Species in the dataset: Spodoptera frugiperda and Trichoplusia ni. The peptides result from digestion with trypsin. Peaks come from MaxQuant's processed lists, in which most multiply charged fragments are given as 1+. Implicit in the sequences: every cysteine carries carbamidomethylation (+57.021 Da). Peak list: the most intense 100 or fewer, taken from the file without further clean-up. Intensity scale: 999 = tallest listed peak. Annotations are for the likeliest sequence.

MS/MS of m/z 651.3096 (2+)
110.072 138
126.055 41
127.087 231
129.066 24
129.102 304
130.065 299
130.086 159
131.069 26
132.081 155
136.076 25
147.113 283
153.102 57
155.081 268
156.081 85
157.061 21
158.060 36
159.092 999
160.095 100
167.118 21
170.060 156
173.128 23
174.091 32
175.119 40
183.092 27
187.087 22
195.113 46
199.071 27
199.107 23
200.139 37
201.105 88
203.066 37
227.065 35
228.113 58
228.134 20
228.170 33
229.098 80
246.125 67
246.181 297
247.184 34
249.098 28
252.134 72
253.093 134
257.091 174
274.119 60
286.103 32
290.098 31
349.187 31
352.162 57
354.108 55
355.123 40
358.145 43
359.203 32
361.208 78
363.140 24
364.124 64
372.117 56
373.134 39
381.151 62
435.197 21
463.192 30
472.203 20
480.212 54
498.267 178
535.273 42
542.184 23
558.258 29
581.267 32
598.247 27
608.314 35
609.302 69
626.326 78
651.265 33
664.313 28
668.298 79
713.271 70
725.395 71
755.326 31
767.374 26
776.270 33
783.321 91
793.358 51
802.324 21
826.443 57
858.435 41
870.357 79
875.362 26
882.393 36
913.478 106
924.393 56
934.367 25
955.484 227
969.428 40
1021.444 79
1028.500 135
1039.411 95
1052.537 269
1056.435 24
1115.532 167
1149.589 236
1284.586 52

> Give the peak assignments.
147.11 (y1 +K), 246.18 (y2 +V), 361.21 (y3 +D), 498.27 (y4 +H), 626.33 (y5 +Q), 725.40 (y6 +V), 826.44 (y7 +T), 913.48 (y8 +S), 1028.50 (y9 +D), 1115.53 (y10 +S), 274.12 (b2 +WS), 1056.44 (b9), 129.10 (y1-H2O), 130.09 (y1-NH3), 228.17 (y2-H2O), 608.31 (y5-H2O), 609.30 (y5-NH3), 924.39 (b8-NH3), 1039.41 (b9-NH3), 246.13 (a2), 290.10 (internal SDS), 352.16 (internal HDV), 381.15 (internal QHD), 110.07 (Imm-H), 159.09 (Imm-W), 160.10 (Imm-W isotope), 247.18 (y2 isotope)

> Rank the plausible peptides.
WSDSTVQHDVK (99%)

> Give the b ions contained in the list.
b2 and b9.

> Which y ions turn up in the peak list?
y1, y2, y3, y4, y5, y6, y7, y8, y9 and y10.

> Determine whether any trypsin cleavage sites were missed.
Zero.